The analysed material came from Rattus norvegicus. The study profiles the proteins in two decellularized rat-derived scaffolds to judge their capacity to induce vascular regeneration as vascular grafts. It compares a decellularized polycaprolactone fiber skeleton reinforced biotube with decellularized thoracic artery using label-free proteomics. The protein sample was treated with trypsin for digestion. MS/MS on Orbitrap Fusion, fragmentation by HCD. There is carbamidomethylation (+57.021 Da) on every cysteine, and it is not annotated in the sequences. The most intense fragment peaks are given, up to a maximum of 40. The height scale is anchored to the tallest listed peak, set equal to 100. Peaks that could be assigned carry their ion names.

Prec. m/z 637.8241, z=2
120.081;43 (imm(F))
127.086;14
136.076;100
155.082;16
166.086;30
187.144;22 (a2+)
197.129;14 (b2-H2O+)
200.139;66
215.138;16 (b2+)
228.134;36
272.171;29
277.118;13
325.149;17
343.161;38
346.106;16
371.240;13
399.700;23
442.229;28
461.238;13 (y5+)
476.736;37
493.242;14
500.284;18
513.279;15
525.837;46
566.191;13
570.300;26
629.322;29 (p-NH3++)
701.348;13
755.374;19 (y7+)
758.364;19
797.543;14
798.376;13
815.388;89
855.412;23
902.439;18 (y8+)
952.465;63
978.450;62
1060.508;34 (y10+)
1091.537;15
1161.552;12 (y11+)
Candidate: ITSAFFFGAGEK (0.85)
Mods: none
Theoretical neutral mass: 1273.6343 Da
Error: -0.5 ppm
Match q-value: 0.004